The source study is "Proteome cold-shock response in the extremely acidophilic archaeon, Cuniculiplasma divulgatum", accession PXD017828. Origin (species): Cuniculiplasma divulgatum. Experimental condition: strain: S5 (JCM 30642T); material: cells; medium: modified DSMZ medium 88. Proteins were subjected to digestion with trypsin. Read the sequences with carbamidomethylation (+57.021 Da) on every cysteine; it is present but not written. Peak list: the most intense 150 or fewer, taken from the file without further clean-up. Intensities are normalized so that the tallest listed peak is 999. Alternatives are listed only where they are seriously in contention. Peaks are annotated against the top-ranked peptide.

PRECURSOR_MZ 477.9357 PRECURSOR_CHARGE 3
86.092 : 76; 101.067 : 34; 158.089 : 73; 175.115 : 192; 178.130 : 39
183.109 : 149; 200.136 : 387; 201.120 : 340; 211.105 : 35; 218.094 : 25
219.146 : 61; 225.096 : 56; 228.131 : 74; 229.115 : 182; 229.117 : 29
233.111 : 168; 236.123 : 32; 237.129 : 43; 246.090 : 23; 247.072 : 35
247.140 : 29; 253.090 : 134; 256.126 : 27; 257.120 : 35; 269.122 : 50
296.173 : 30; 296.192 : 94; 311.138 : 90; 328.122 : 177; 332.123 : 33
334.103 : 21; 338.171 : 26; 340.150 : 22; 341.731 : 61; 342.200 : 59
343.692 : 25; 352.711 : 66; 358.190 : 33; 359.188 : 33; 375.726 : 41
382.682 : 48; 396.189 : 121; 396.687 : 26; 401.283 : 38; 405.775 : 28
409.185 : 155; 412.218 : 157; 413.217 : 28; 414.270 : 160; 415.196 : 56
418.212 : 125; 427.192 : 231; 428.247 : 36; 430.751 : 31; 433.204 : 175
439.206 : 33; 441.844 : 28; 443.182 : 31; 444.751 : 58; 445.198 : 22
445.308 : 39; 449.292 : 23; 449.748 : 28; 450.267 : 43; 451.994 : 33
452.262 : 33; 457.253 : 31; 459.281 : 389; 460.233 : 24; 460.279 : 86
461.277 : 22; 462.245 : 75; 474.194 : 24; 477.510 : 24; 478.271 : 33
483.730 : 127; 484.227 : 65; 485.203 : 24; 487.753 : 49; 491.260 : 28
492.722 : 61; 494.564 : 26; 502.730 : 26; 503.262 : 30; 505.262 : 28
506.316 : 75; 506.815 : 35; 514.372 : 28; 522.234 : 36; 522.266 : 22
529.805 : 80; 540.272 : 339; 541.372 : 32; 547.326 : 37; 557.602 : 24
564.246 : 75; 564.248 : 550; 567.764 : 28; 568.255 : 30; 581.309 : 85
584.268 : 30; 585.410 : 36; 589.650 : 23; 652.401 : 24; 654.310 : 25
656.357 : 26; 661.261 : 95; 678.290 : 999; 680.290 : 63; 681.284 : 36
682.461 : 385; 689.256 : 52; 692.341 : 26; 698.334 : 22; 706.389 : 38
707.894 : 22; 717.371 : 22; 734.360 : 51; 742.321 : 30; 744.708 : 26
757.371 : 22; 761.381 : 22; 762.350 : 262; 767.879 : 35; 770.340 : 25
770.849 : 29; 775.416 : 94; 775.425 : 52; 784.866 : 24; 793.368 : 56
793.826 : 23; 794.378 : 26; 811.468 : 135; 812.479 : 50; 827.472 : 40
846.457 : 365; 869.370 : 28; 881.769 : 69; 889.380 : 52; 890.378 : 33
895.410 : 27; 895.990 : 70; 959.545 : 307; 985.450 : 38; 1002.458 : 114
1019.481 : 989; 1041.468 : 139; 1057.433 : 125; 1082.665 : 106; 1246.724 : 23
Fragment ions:
175.12 y1
401.28 y3
514.37 y4
585.41 y5
682.46 y6
341.73 y6^2
405.78 y7^2
449.29 y8^2
506.32 y9^2
1082.67 y10
158.09 y1-NH3
332.12 b3-H2O
415.20 b8-H2O^2
506.82 y9^2 isotope
Ranking: {"EGYANSKPALIIR": "90%"}
Modifications: none
Chemical formula: C64H106N18O19
Calculated monoisotopic mass: 1430.7882 Da
Precursor mass error: -2.0 ppm
Intensity explained: 9%
Backbone bonds with an ion: 9 of 12
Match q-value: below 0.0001
Protein match: FeS assembly protein SufD (CPM_0642, A0A1N5TRT7)
Position in protein: 324-336
Species: Cuniculiplasma divulgatum